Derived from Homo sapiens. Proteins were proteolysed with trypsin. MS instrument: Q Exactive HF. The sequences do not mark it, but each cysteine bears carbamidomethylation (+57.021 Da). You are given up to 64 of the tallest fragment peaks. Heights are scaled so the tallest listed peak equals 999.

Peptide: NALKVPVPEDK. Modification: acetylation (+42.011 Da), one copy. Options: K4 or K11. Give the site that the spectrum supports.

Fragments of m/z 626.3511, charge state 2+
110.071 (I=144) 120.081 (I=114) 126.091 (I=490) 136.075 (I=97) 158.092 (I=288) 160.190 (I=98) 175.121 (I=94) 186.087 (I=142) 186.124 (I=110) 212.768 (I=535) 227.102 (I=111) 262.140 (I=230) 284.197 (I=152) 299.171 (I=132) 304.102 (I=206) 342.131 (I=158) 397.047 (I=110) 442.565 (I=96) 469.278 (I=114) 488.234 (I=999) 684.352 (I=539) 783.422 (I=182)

K4 is the site: NALK(ac)VPVPEDK. There is a fit between y2 at 262.140, y4 at 488.234 and y6 at 684.352 and K4, and none between y2 at 262.140, y4 at 488.234 and y6 at 684.352 and K11.

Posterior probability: 99%
Assignments:
126.09	immonium K(ac)-NH3
158.09	a2
186.09	b2
227.10	internal PE
262.14	y2
284.20	internal LK(ac)
299.17	b3
342.13	internal PED
469.28	b4
488.23	y4
684.35	y6
783.42	y7